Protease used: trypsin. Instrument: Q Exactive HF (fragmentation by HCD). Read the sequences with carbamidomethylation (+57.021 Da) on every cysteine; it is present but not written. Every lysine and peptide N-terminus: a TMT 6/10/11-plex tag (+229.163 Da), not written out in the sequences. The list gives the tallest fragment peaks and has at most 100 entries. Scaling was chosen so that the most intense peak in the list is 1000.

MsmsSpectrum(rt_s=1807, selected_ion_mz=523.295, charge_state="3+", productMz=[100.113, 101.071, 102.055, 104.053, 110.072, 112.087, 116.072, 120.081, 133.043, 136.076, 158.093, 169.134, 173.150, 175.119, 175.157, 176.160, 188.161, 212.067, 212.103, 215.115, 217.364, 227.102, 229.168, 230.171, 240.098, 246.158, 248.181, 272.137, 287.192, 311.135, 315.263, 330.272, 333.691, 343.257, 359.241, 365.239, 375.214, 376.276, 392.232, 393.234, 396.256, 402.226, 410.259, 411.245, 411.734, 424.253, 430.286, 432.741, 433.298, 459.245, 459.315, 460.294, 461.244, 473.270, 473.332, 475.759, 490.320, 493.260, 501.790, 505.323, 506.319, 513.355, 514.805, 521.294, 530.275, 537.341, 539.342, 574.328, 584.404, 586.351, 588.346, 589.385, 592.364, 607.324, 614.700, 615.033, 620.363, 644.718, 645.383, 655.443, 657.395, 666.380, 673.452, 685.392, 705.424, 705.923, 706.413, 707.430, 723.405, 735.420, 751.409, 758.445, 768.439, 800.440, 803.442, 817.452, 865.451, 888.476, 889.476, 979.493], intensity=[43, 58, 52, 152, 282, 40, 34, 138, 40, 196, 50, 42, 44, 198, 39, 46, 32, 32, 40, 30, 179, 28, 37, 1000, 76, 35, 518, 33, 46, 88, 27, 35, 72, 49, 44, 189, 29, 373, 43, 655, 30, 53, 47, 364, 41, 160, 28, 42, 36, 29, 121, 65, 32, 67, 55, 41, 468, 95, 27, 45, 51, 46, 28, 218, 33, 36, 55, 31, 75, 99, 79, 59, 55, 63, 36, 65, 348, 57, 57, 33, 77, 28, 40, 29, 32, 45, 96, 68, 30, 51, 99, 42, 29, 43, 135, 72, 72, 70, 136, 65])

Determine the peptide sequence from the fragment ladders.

Precursor m/z = 523.295, charge = 3+, neutral mass = 1566.863 Da.

y ions: C-terminus first, starting mass water plus a proton (19.018):
y1 376.276: +357.258 = K(+229.16)
y2 490.320: +114.044 = N
y3 589.385: +99.065 = V
From the last y ion up to MH+: 978.49 = a gap (residues unknown)

Here is the b series, read from the N-terminus and starting from a proton (1.007):
b1 393.234: +392.227 = Y with the terminal +229.16
b2 521.294: +128.060 = Q
b3 620.363: +99.069 = V
b4 751.409: +131.046 = M
b5 865.451: +114.042 = N
b6 979.493: +114.042 = N
MH+ minus water minus the last b ion: 570.37 = a gap (residues unknown)

The matching sequence is YQVMNNVNK, which has a calculated mass of 1566.859 Da.

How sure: secure, 99%
Peaks accounted for: 101.071 = imm Q, 104.053 = imm M, 136.076 = imm Y, 230.171 = intact tag, 365.239 = a1, 376.276 = y1, 393.234 = b1, 490.320 = y2, 521.294 = b2, 589.385 = y3, 592.364 = a3, 620.363 = b3, 723.405 = a4, 751.409 = b4, 800.440 = y5-NH3, 865.451 = b5, 979.493 = b6